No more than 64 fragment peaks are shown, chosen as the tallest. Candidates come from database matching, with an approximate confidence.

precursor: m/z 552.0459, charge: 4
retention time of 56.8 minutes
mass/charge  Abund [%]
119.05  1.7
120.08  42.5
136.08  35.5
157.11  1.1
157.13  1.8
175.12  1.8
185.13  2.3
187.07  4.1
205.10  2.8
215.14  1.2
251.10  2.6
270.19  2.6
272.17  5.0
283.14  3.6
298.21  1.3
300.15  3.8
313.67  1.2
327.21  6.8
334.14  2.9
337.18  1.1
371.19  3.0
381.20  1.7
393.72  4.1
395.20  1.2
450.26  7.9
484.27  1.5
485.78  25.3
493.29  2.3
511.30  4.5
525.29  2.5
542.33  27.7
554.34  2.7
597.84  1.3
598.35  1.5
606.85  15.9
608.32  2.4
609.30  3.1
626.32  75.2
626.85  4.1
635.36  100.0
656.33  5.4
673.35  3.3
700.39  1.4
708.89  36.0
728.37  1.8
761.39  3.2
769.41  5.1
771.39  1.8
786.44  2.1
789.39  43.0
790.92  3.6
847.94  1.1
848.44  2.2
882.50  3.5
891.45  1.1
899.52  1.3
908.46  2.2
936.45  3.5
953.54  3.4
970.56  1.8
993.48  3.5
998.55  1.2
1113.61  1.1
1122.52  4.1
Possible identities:
1. RLGPSDYFGEIALLMNRPR (almost certain)
PTMs: none
Monoisotopic mass: 2204.1524 Da
Error: +0.9 ppm
Intensity explained: 90%
Protein match: cAMP-dependent protein kinase type I-alpha regulatory subunit (PRKAR1A, P10644)
Residues whose order the peaks leave open: R1-L2, M15-R17
Fragment annotation: 120.08 immonium F | 136.08 immonium Y | 157.11 y1-H2O | 157.13 int IA-CO | 175.12 y1 | 185.13 int IA | 187.07 int GE | 205.10 int FG | 270.19 b2 | 272.17 y2 | 298.21 int IAL | 300.15 int GEI | 313.67 b6++ | 327.21 b3 | 334.14 int FGE | 337.18 y5++ | 371.19 int GEIA | 393.72 y6++ | 395.20 b7++ | 450.26 y7++ | 485.78 y8++ | 493.29 b5-H2O | 511.30 b5 | 525.29 y4-NH3 | 597.84 y10-H2O++ | 598.35 y10-H2O++ 13C | 606.85 y10++ | 608.32 b6-H2O | 609.30 b6-NH3 | 626.32 b6 | 626.85 y11-NH3++ | 635.36 y11++ | 656.33 y5-NH3 | 673.35 y5 | 708.89 y12++ | 761.39 a7 | 769.41 y6-NH3 | 786.44 y6 | 789.39 b7 | 847.94 y14++ | 882.50 y7-NH3 | 891.45 y15++ | 899.52 y7 | 908.46 a8 | 936.45 b8 | 953.54 y8-NH3 | 970.56 y8 | 993.48 b9 | 1122.52 b10

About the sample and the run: Organism: Homo sapiens. Which fragmentation method? HCD.